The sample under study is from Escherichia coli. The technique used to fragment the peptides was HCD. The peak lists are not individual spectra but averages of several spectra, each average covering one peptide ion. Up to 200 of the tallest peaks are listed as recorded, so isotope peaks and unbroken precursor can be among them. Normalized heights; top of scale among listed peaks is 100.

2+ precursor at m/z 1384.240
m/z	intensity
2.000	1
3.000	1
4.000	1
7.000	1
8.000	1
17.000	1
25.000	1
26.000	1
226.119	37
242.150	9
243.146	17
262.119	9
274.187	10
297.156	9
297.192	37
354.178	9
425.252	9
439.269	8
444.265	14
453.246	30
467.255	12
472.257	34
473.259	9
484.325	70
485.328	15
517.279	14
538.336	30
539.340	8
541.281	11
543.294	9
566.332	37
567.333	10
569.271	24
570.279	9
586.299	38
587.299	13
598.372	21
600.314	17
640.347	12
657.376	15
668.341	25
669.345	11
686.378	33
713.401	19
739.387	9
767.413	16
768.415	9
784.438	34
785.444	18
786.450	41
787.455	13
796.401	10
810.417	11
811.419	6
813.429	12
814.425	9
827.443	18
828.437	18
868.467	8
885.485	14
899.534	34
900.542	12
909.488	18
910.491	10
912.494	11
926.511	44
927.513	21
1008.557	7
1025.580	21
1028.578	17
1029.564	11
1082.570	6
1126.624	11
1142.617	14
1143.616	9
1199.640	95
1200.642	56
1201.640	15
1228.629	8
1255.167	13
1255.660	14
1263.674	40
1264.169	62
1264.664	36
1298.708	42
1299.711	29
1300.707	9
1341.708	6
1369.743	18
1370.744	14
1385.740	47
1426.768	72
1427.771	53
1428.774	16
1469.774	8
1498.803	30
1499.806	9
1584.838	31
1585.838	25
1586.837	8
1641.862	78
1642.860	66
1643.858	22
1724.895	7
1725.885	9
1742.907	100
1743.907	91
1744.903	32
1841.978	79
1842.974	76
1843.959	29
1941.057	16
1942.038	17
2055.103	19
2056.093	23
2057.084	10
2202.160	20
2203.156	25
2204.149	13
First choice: AGIPAGVFNVVTGSAGAVGNELTSNPLVR (prob. 99%)
Modified residues: none | Elemental formula: C121H199N35O39 | Intensity explained: 79% | Backbone bonds with an ion: 19 of 28
Assignments:
274.19 y_2
484.33 y_4
598.37 y_5
786.45 y_7
899.53 y_8
1028.58 y_9
1142.62 y_10
1199.64 y_11
1298.71 y_12
1369.74 y_13
1426.77 y_14
1584.84 y_16
1641.86 y_17
1742.91 y_18
1841.98 y_19
1941.06 y_20
2055.10 y_21
2202.16 y_22
1263.67 y_26^2
242.15 b_3
566.33 b_7
713.40 b_8
827.44 b_9
926.51 b_10
1025.58 b_11
1126.62 b_12
1341.71 b_15
1469.77 b_17
1724.90 y_18-H2O
1725.89 y_18-NH3
912.49 y_19-H2O^2
1255.17 y_26-NH3^2
810.42 b_9-NH3
909.49 b_10-NH3
1008.56 b_11-NH3
538.34 a_7
226.12 PAG internal
262.12 FN internal
472.26 PAGVF internal
586.30 PAGVFN internal
473.26 PAGVF internal 13C
485.33 y_4 13C
539.34 a_7 13C
567.33 b_7 13C
587.30 PAGVFN internal 13C
787.46 y_7 13C
811.42 b_9-NH3 13C
828.44 b_9 13C
900.54 y_8 13C
910.49 b_10-NH3 13C
927.51 b_10 13C
1029.56 y_9 13C
1143.62 y_10 13C
1200.64 y_11 13C
1201.64 y_11 13C2
1255.66 y_26-NH3^2 13C
1264.17 y_26^2 13C
1264.66 y_26^2 13C2
1299.71 y_12 13C
1300.71 y_12 13C2
1370.74 y_13 13C
1427.77 y_14 13C
1428.77 y_14 13C2
1585.84 y_16 13C
1586.84 y_16 13C2
1642.86 y_17 13C
1643.86 y_17 13C2
1743.91 y_18 13C
1744.90 y_18 13C2
1842.97 y_19 13C
1843.96 y_19 13C2
1942.04 y_20 13C
2056.09 y_21 13C
2057.08 y_21 13C2
2203.16 y_22 13C
2204.15 y_22 13C2